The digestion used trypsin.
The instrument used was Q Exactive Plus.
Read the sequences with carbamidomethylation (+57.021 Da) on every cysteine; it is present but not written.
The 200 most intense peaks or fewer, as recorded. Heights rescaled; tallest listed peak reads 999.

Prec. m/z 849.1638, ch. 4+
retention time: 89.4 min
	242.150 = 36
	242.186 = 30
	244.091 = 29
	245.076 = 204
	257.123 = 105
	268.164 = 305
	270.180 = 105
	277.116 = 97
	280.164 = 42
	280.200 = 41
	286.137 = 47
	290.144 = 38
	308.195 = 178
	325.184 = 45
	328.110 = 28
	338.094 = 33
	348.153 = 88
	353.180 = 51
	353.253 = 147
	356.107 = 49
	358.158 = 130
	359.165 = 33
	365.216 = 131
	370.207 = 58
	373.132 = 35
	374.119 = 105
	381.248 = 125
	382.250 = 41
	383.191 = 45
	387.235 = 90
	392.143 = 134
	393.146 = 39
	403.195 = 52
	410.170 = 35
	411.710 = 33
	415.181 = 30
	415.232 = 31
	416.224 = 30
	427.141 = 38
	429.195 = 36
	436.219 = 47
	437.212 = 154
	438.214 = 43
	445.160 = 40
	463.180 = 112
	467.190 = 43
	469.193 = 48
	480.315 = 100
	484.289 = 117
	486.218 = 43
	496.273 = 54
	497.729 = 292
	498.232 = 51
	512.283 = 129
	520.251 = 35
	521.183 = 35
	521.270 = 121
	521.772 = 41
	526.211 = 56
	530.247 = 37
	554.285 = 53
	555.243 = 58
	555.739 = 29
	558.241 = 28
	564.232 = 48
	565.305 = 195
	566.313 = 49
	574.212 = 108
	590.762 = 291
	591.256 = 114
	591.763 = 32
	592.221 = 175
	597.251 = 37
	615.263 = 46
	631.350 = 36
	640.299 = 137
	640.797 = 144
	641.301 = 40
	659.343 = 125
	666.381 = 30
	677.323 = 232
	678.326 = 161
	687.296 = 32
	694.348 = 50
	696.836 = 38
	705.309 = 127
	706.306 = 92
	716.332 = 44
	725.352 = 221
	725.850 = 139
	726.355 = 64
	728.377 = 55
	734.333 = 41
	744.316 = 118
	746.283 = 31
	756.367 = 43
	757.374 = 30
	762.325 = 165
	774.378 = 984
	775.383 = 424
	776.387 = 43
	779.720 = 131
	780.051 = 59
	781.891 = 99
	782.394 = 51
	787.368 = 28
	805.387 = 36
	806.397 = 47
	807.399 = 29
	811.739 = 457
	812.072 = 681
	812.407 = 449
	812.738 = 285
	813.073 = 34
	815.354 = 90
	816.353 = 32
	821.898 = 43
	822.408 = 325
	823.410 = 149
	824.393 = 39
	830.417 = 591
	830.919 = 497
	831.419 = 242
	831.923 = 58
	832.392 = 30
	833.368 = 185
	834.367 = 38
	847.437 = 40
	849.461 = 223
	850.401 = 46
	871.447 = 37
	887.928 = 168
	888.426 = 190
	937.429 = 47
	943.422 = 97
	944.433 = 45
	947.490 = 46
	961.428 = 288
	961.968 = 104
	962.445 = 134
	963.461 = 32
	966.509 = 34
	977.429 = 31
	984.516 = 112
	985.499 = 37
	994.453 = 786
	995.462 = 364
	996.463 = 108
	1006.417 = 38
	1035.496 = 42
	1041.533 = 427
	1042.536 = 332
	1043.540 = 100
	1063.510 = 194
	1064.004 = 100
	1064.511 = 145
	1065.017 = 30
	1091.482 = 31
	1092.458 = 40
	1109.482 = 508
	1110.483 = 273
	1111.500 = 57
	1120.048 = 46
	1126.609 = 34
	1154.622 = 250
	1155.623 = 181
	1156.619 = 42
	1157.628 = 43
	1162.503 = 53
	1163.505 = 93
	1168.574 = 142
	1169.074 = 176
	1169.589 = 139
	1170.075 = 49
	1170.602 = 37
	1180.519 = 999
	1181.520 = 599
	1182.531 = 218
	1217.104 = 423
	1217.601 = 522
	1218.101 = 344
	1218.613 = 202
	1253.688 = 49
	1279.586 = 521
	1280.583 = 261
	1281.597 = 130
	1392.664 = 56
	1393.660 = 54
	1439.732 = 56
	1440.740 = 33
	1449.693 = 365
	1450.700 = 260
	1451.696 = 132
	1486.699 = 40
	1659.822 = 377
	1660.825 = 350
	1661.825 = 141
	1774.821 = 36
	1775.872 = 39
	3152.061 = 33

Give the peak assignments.
290.14 is y2 +DR, 437.21 is y3 +F, 565.31 is y4 +K, 694.35 is y5 +E, 822.41 is y6 +Q, 411.71 is y6++, 937.43 is y7 +D, 994.45 is y8 +G, 497.73 is y8++, 1109.48 is y9 +D, 555.24 is y9++, 1180.52 is y10 +A, 590.76 is y10++, 1279.59 is y11 +V, 640.30 is y11++, 1392.66 is y12 +L, 696.84 is y12++, 1449.69 is y13 +G, 725.35 is y13++, 781.89 is y14++ +L, 1659.82 is y15 +P, 830.42 is y15++, 887.93 is y16++ +D, 1063.51 is y19++ +GFF, 1120.05 is y20++ +L, 1168.57 is y21++ +P, 1217.10 is y22++ +P, 811.74 is y22+++, 348.15 is b3 +AFE, 463.18 is b4 +D, 592.22 is b5 +E, 705.31 is b6 +L, 762.33 is b7 +G, 833.37 is b8 +A, 961.43 is b9 +Q, 677.32 is y5-NH3, 805.39 is y6-NH3, 403.20 is y6-NH3++, 977.43 is y8-NH3, 1091.48 is y9-H2O, 1092.46 is y9-NH3, 1162.50 is y10-H2O, 1163.51 is y10-NH3, 821.90 is y15-NH3++, 574.21 is b5-H2O, 687.30 is b6-H2O, 744.32 is b7-H2O, 815.35 is b8-H2O, 943.42 is b9-H2O, 734.33 is a7, 242.15 is LGA internal, 244.09 is DQ internal, 245.08 is ED internal, 257.12 is GAQ internal, 268.16 is PLG internal, 270.18 is GLV internal, 277.12 is FE internal, 286.14 is VAD internal, 308.20 is PPL internal, 356.11 is EDE-H2O internal, 358.16 is DEL internal, 365.22 is PPLG internal, 370.21 is LGAQ internal, 373.13 is DQE internal, 374.12 is EDE internal, 381.25 is PLGL internal, 383.19 is DPLG internal, 392.14 is FED internal, 410.17 is FFD internal, 415.18 is DELG internal, 415.23 is PLGF internal, 467.19 is GFFD internal, 480.32 is PLGLV internal, 512.28 is PPLGF internal, 521.18 is FEDE internal, 359.17 is DEL internal 13C, 382.25 is PLGL internal 13C, 393.15 is FED internal 13C, 438.21 is y3 13C, 498.23 is y8++ 13C, 566.31 is y4 13C, 640.80 is y11++ 13C, 641.30 is y11++ 13C2, 678.33 is y5-NH3 13C, 725.85 is y13++ 13C, 726.36 is y13++ 13C2, 782.39 is y14++ 13C, 812.07 is y22+++ 13C, 812.41 is y22+++ 13C2, 812.74 is y22+++ 13C3, 816.35 is b8-H2O 13C, 823.41 is y6 13C, 830.92 is y15++ 13C, 831.42 is y15++ 13C2, 831.92 is y15++ 13C3, 834.37 is b8 13C, 888.43 is y16++ 13C, 944.43 is b9-H2O 13C, 995.46 is y8 13C, 996.46 is y8 13C2, 1064.00 is y19++ 13C, 1064.51 is y19++ 13C2, 1065.02 is y19++ 13C3, 1110.48 is y9 13C, 1169.07 is y21++ 13C, 1181.52 is y10 13C, 1182.53 is y10 13C2, 1217.60 is y22++ 13C, 1218.10 is y22++ 13C2, 1218.61 is y22++ 13C3, 1280.58 is y11 13C, 1281.60 is y11 13C2, 1393.66 is y12 13C, 1450.70 is y13 13C, 1451.70 is y13 13C2, 1660.83 is y15 13C, 1661.83 is y15 13C2

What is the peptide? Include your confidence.
#1 AFEDELGAQPPLGFFDPLGLVADGDQEKFDR, probability 99%

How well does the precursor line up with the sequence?
The theoretical m/z is 849.1623, which gives an error of +1.8 ppm.